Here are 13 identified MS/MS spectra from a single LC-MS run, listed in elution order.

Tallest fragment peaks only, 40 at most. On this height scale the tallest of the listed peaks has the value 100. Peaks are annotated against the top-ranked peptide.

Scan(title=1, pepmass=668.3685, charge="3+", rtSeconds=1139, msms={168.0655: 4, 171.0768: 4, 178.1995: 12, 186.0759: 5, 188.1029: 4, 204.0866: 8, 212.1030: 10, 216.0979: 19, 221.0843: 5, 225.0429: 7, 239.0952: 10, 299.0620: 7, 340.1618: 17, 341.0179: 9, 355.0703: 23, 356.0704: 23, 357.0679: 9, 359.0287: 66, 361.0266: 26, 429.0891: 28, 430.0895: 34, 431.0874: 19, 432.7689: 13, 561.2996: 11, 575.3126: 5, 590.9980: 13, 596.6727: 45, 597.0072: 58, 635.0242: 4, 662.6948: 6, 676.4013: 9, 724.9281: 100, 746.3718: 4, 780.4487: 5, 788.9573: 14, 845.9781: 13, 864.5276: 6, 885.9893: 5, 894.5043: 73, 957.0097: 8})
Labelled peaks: 188.1029 a2+, 216.0979 b2+, 340.1618 PNQ internal, 432.7689 y8++, 596.6727 y16+++, 597.0072 y16+++ iso1, 662.6948 p-NH3+++, 676.4013 y12++, 724.9281 y13++, 780.4487 y14-NH3++, 788.9573 y14++, 845.9781 y15++, 864.5276 y8+, 885.9893 y16-NH3++, 894.5043 y16++
Suggested sequence: TNPNQPPPRHPPTRPVVV
Confidence: high
Close rivals: none
Calculated monoisotopic mass: 2002.0861 Da; Matched intensity: 52%; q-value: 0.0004; Protein: Uncharacterized protein (PHYPA_025359, A0A2K1IVW2)

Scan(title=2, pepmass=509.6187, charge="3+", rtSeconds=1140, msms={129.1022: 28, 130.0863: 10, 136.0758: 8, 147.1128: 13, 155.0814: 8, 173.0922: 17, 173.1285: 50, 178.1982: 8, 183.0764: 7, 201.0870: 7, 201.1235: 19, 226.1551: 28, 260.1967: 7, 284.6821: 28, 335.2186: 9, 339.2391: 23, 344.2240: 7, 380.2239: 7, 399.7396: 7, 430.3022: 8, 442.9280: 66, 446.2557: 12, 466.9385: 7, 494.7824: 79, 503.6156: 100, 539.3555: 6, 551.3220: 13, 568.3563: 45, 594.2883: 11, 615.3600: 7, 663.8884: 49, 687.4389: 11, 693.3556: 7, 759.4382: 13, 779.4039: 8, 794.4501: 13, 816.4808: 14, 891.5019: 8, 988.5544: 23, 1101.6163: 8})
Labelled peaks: 129.1022 y1-H2O+, 130.0863 y1-NH3+, 147.1128 y1+, 173.0922 a2+, 183.0764 b2-H2O+, 201.0870 b2+, 260.1967 y2+, 335.2186 y6-H2O++, 344.2240 y6++, 399.7396 y7-H2O++, 430.3022 y4+, 442.9280 y12+++, 503.6156 p-H2O+++, 594.2883 b6-H2O+, 615.3600 y11++, 663.8884 y12++, 687.4389 y6+, 693.3556 b7-H2O+, 816.4808 y7+, 1101.6163 y10+
Suggested sequence: EAPKDAVEEKAVLK
Confidence: very high
Close rivals: none
Calculated monoisotopic mass: 1525.8352 Da; Matched intensity: 49%; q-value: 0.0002; Protein: Uncharacterized protein (LOC112275815, A9SVQ5)
Probable second peptide in the scan: TVPKIPPPEPAKPR, charge 3, m/z 509.64; its peaks: 201.1235 b2+, 539.3555 b5+, 568.3563 y5+, 794.4501 y7+, 891.5019 y8+, 988.5544 y9+

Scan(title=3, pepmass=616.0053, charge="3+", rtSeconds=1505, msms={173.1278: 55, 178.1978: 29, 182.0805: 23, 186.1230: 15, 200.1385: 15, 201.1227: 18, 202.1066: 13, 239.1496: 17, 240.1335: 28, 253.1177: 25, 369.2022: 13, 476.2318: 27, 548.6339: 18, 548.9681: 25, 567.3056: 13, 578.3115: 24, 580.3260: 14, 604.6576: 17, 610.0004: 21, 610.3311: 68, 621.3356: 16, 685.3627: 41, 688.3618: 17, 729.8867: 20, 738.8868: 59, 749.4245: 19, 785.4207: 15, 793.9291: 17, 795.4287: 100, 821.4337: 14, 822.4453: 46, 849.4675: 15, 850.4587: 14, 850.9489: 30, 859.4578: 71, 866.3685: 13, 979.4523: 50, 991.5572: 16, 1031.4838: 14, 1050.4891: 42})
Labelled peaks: 239.1496 b2-H2O+, 240.1335 b2-NH3+, 610.0004 p-H2O+++, 610.3311 p-NH3+++, 688.3618 y12++, 729.8867 y13-H2O++, 738.8868 y13++, 785.4207 b14-NH3++, 793.9291 b14++, 795.4287 y14++, 850.4587 y15-H2O++, 850.9489 y15-NH3++, 859.4578 y15++
Suggested sequence: KQITTASDNLRKETQL
Confidence: high
Close rivals: none
Calculated monoisotopic mass: 1844.9956 Da; Matched intensity: 43%; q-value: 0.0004; Protein: Uncharacterized protein (LOC112291799, A0A2K1JIX3)

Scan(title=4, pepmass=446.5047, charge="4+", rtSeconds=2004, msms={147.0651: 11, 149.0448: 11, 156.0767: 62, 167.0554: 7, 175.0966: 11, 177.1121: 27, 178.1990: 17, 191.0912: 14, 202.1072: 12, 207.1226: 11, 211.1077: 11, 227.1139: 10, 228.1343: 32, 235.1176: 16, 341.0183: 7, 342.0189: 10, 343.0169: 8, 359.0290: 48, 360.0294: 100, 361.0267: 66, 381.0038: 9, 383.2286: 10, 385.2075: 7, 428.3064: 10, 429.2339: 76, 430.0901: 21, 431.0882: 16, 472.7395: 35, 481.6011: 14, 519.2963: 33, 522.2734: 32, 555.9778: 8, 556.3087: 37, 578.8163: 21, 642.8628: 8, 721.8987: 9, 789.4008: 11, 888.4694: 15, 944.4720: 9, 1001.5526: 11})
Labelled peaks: 156.0767 y1+, 211.1077 b2-NH3+, 227.1139 y2+, 228.1343 b2+, 472.7395 y9++, 481.6011 y14+++, 519.2963 y15+++, 522.2734 y10++, 578.8163 y11++, 642.8628 y12++, 721.8987 y14++, 944.4720 y9+
Suggested sequence: VQIGTKIVGVGRNYAAH
Confidence: very high
Close rivals: none
Calculated monoisotopic mass: 1781.9901 Da; Matched intensity: 31%; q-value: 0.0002; Protein: Fumarylacetoacetase-like C-terminal domain-containing protein (LOC112287135, A0A2K1K4N3)

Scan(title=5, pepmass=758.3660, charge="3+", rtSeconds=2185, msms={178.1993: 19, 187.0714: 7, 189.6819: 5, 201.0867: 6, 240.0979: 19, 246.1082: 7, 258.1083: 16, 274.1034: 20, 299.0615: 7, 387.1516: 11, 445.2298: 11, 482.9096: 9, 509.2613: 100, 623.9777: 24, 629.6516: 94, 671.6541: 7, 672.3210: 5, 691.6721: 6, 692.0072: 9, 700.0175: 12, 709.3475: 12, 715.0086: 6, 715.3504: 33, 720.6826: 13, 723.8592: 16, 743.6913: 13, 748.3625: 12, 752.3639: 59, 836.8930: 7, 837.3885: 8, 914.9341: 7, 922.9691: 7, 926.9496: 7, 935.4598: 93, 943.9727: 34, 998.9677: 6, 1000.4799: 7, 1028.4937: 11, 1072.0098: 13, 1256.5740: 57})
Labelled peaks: 187.0714 GE internal, 201.0867 b2+, 240.0979 b3-H2O+, 258.1083 b3+, 274.1034 SGE internal, 387.1516 b4+, 445.2298 y4+, 509.2613 y8++, 691.6721 y18+++, 692.0072 y18+++ iso1, 715.3504 y12-NH3++, 720.6826 y19+++, 723.8592 y12++, 752.3639 p-H2O+++, 914.9341 b16++, 935.4598 y16-NH3++, 943.9727 y16++, 1000.4799 y8-NH3+, 1028.4937 y18-NH3++, 1072.0098 y19-NH3++, 1256.5740 b12+
Suggested sequence: [+42.0106]-ASGEPTLERSGEMRERPSLE
Confidence: high
Close rivals: none
Calculated monoisotopic mass: 2272.0754 Da; Matched intensity: 67%; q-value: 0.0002; Protein: Uncharacterized protein (A0A7I4DXN8)

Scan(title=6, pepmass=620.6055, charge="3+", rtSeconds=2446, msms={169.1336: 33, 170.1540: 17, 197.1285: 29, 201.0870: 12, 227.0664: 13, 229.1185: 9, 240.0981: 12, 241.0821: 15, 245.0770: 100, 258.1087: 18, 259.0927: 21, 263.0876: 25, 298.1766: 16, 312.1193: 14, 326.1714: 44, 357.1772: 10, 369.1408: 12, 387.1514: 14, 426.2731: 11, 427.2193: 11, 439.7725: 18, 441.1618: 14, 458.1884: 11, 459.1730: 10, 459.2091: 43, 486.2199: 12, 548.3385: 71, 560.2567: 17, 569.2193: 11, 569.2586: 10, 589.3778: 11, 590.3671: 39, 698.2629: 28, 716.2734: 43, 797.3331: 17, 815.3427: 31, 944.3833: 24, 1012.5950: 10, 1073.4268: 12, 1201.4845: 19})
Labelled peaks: 169.1336 PV-CO internal, 197.1285 PV internal, 201.0870 EA internal, 229.1185 EV internal, 240.0981 EQ-H2O internal, 241.0821 b2-H2O+, 245.0770 y2-H2O+, 258.1087 EQ internal, 259.0927 b2+, 263.0876 y2+, 298.1766 VTP internal, 312.1193 b3-H2O+, 326.1714 PVE internal, 357.1772 QEV internal, 369.1408 EQE-H2O internal, 387.1514 EQE internal, 427.2193 TPVE internal, 441.1618 b4-H2O+, 458.1884 EAEQ internal, 459.1730 b4+, 459.2091 y4+, 486.2199 EQEV internal, 560.2567 y5+, 569.2193 b5-H2O+, 698.2629 b6-H2O+, 716.2734 b6+, 797.3331 b7-H2O+, 815.3427 b7+, 944.3833 b8+, 1073.4268 b9+, 1201.4845 b10+
Suggested sequence: EEAEQEVEEQVTPVED
Confidence: very high
Close rivals: none
Calculated monoisotopic mass: 1858.7956 Da; Matched intensity: 77%; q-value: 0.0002; Protein: Protein disulfide-isomerase (LOC112275022, A0A2K1IN50)

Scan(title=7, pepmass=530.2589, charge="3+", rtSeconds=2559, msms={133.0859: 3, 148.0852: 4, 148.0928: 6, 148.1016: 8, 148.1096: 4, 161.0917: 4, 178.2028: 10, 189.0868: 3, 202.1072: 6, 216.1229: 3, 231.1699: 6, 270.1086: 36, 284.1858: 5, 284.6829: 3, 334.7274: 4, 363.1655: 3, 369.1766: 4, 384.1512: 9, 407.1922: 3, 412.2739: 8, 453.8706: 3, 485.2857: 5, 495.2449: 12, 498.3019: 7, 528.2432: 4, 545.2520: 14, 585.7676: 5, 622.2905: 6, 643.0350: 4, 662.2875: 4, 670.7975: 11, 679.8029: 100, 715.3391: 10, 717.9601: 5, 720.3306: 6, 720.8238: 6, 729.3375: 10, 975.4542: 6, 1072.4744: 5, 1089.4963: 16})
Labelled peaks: 161.0917 a2+, 189.0868 b2+, 231.1699 y2+, 270.1086 PGD internal, 363.1655 TFN internal, 369.1766 PGDV internal, 384.1512 NPGD internal, 545.2520 b10++, 622.2905 b12++, 670.7975 b13-H2O++, 679.8029 b13++, 720.3306 b14-H2O++, 720.8238 b14-NH3++, 729.3375 b14++, 975.4542 b9+, 1072.4744 b10-NH3+, 1089.4963 b10+
Suggested sequence: TSDGTKHTFNPGDVL
Confidence: high
Close rivals: none
Calculated monoisotopic mass: 1587.7529 Da; Matched intensity: 65%; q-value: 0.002; Protein: Cupin 2 conserved barrel domain-containing protein (LOC112283270, A0A2K1KFW4)

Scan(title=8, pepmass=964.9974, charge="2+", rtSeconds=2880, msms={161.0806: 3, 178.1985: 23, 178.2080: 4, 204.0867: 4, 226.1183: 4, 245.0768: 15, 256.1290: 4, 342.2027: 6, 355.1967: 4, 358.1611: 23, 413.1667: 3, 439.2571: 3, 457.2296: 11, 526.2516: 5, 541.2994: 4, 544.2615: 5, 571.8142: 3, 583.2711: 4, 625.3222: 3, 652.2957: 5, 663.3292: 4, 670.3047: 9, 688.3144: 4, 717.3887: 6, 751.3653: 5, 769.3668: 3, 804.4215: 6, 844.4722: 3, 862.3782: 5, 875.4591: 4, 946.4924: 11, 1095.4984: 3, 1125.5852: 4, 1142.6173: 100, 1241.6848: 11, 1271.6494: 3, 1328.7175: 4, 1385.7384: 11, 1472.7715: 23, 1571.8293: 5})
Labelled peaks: 245.0768 b2+, 342.2027 y3-NH3+, 358.1611 b3+, 457.2296 b4+, 526.2516 b5-H2O+, 544.2615 b5+, 571.8142 y11++, 583.2711 b6-H2O+, 670.3047 b7-H2O+, 688.3144 b7+, 717.3887 y6+, 769.3668 b8-H2O+, 804.4215 y7+, 875.4591 y8+, 946.4924 y9+, 1125.5852 b12+, 1142.6173 y11+, 1241.6848 y12+, 1328.7175 y13+, 1385.7384 y14+, 1472.7715 y15+, 1571.8293 y16+
Suggested sequence: DEIVSGSVPVAASSDRVLQ
Confidence: very high
Close rivals: none
Calculated monoisotopic mass: 1927.9851 Da; Matched intensity: 76%; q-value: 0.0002

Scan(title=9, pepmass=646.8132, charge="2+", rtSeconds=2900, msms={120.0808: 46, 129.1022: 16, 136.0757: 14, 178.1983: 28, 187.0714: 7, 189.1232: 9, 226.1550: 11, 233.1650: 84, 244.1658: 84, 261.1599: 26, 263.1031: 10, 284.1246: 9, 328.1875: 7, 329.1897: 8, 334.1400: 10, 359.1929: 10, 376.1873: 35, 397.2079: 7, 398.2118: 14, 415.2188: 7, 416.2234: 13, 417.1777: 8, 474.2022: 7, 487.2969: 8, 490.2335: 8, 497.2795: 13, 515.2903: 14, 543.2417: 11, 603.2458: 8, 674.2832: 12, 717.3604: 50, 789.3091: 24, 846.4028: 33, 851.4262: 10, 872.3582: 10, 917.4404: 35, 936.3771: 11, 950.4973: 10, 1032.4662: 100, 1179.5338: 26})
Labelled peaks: 120.0808 immonium F, 129.1022 y1-H2O+, 187.0714 DA internal, 226.1550 y2-H2O+, 233.1650 a2+, 244.1658 y2+, 261.1599 b2+, 263.1031 FD internal, 334.1400 FDA internal, 359.1929 y3+, 376.1873 b3+, 417.1777 GLMD internal, 490.2335 y4+, 717.3604 y7+, 846.4028 y8+, 917.4404 y9+, 1032.4662 y10+, 1179.5338 y11+
Suggested sequence: IFDAEGGLMDPK
Confidence: very high
Close rivals: none
Calculated monoisotopic mass: 1291.6118 Da; Matched intensity: 70%; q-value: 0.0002; Protein: Mg-protoporphyrin IX chelatase (LOC112292484, A9SD10)

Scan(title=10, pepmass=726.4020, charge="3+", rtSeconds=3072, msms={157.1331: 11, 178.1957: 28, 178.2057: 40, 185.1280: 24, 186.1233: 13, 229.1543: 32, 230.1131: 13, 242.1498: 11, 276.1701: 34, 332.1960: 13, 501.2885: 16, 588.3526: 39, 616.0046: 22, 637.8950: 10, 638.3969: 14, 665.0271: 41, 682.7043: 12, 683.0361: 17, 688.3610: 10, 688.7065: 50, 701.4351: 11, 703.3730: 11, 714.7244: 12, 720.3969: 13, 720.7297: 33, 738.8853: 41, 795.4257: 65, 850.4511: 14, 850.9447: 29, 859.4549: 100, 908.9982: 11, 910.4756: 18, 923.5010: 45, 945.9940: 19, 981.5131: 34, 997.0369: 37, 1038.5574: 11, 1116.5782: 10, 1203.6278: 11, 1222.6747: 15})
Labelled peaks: 157.1331 a2+, 185.1280 b2+, 230.1131 TQ internal, 242.1498 y2-H2O+, 276.1701 FK internal, 332.1960 b3+, 501.2885 y8++, 588.3526 b5+, 616.0046 y16+++, 665.0271 y17+++, 688.3610 y12++, 688.7065 y18+++, 701.4351 b6+, 720.3969 p-H2O+++, 720.7297 p-NH3+++, 738.8853 y13++, 795.4257 y14++, 850.4511 y15-H2O++, 850.9447 y15-NH3++, 859.4549 y15++, 908.9982 b16++, 923.5010 y16++, 997.0369 y17++, 1203.6278 y10+
Suggested sequence: LAFKQITTASDNLRKETQL
Confidence: very high
Close rivals: none
Calculated monoisotopic mass: 2176.1852 Da; Matched intensity: 70%; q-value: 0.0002; Protein: Uncharacterized protein (LOC112291799, A0A2K1JIX3)

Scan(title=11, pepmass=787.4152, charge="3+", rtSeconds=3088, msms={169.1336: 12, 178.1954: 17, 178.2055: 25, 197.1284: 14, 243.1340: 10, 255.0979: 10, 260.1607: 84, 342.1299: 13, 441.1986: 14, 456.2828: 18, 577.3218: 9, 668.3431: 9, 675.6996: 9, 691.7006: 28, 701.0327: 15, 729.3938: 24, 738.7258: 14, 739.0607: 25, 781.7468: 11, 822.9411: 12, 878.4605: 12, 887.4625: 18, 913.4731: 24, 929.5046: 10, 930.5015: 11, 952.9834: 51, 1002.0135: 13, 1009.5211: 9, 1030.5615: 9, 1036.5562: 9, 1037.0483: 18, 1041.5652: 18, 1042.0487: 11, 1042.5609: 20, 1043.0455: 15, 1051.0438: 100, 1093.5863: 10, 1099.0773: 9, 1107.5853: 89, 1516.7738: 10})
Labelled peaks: 169.1336 PV-CO internal, 197.1284 PV internal, 243.1340 y2-NH3+, 255.0979 b2-H2O+, 260.1607 y2+, 342.1299 b3-H2O+, 441.1986 b4-H2O+, 456.2828 y4+, 781.7468 p-NH3+++, 822.9411 b15++, 878.4605 b16-H2O++, 887.4625 b16++, 913.4731 b8+, 952.9834 b17++, 1030.5615 y9+, 1041.5652 b9+, 1042.5609 b9+ iso1, 1051.0438 b19++, 1099.0773 b20-NH3++, 1107.5853 b20++, 1516.7738 b14+
Suggested sequence: [+42.0106]-TESVLRGQKGMTSVKEMPVLQ
Confidence: high
Close rivals: none
Calculated monoisotopic mass: 2359.2240 Da; Matched intensity: 67%; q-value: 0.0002; Protein: NADH dehydrogenase [ubiquinone] 1 alpha subcomplex subunit 13 (LOC112282542, A9S1D8)

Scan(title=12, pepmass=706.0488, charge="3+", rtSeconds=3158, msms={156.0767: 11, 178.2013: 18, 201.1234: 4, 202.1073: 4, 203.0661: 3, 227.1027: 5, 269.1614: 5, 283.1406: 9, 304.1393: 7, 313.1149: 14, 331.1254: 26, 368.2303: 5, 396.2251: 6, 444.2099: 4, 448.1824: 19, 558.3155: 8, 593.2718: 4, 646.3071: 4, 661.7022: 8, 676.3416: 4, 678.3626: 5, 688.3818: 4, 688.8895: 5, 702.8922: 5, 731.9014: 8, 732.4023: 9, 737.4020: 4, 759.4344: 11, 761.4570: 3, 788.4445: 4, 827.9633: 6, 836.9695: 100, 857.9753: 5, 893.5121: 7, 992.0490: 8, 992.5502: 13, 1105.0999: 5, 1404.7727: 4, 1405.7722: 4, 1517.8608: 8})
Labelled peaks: 156.0767 y1+, 201.1234 LS internal, 203.0661 b2+, 269.1614 y2+, 313.1149 b3-H2O+, 331.1254 b3+, 368.2303 y3+, 444.2099 b4+, 688.3818 y13++, 688.8895 y13++ iso1, 731.9014 y14++, 732.4023 y14++ iso1, 788.4445 y15++, 827.9633 y16-H2O++, 836.9695 y16++, 893.5121 y17++, 992.0490 y19-H2O++, 992.5502 y19-NH3++
Suggested sequence: DSQIPLSGPHSVVGRAFVIH
Confidence: high
Close rivals: none
Calculated monoisotopic mass: 2115.1225 Da; Matched intensity: 61%; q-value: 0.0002; Protein: Superoxide dismutase [Cu-Zn] (LOC112287048, A0A7I4EKD8)

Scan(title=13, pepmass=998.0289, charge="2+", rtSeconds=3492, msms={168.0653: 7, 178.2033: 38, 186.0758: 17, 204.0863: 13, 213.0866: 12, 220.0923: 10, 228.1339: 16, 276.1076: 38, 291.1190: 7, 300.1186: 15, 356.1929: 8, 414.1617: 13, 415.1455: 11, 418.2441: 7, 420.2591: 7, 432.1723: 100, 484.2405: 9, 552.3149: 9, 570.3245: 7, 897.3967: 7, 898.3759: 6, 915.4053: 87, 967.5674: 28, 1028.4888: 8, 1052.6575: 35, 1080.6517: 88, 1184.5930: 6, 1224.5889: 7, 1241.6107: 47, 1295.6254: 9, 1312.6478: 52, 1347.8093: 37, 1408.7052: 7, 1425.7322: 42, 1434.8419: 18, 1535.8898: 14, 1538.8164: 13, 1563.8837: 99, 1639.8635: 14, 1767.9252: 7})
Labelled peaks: 213.0866 PD internal, 220.0923 y2+, 228.1339 b2+, 300.1186 PDS internal, 356.1929 b3+, 414.1617 y4-H2O+, 415.1455 y4-NH3+, 432.1723 y4+, 484.2405 PGLSE internal, 552.3149 b5-H2O+, 570.3245 b5+, 897.3967 y9-H2O+, 898.3759 y9-NH3+, 915.4053 y9+, 967.5674 b9+, 1028.4888 y10+, 1052.6575 a10+, 1080.6517 b10+, 1184.5930 y11+, 1224.5889 y12-NH3+, 1241.6107 y12+, 1295.6254 y13-NH3+, 1312.6478 y13+, 1347.8093 b13+, 1408.7052 y14-NH3+, 1425.7322 y14+, 1434.8419 b14+, 1535.8898 a15+, 1538.8164 y15+, 1563.8837 b15+, 1639.8635 y16+, 1767.9252 y17+
Suggested sequence: VQQTLLAGRIPGLSEPDSN
Confidence: very high
Close rivals: none
Calculated monoisotopic mass: 1994.0433 Da; Matched intensity: 86%; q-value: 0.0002; Protein: PsbP C-terminal domain-containing protein (LOC112281726, A0A2K1L9J6)

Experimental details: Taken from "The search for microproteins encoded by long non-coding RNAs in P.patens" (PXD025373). Species sampled: Physcomitrium patens. Peptidomic mass spectrometry of the moss Physcomitrella patens was used to validate translation of small open reading frames predicted in long non-coding RNAs. Endogenous peptide extraction as described previously; LC-MS/MS on a Q Exactive HF. Sample details: material: gametophore; extract: endogenous peptides. Enzyme field: none; sample not digested. The instrument was Q Exactive HF, and the fragmentation method was HCD.